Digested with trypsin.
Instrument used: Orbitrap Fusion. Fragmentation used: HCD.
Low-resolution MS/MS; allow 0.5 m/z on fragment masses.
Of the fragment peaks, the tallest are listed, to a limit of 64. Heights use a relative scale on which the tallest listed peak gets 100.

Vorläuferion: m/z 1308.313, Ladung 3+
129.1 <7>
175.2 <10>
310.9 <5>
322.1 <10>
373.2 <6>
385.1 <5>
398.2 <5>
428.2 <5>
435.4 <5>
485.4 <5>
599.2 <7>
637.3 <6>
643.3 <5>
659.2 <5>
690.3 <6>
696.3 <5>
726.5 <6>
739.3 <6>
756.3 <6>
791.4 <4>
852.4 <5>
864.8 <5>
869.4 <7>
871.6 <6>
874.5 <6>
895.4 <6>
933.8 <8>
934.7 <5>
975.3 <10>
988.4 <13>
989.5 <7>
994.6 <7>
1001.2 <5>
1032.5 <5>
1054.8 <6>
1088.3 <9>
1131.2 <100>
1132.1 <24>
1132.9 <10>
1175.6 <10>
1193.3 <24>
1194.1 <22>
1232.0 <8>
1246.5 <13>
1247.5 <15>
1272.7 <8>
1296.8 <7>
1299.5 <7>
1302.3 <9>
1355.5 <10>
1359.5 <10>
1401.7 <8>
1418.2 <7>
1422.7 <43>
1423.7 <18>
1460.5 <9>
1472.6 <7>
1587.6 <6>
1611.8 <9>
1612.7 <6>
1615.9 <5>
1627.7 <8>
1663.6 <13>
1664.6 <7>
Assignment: WSDGLHQAVEAKEGVEIQNENQTLASITFQNYFR
How sure: leaning, 75%
Other contenders: WSDGLHQAVEAKEGVQIQNENQTLASITFQNYFR as its M+1 isotope [doubtful, 10%]
Precursor neutral mass: 3921.917 Da
Ion assignments, assuming the first:
* 175.2 = y1
* 322.1 = y2
* 428.2 = b4-H2O
* 599.2 = y4
* 696.3 = b6
* 726.5 = b13++
* 895.4 = b8
* 975.3 = y7
* 1088.3 = y8
* 1175.6 = y9
* 1232.0 = b22++
* 1246.5 = y10
* 1302.3 = p-H2O+++
* 1359.5 = y11
* 1418.2 = b26++
* 1460.5 = y12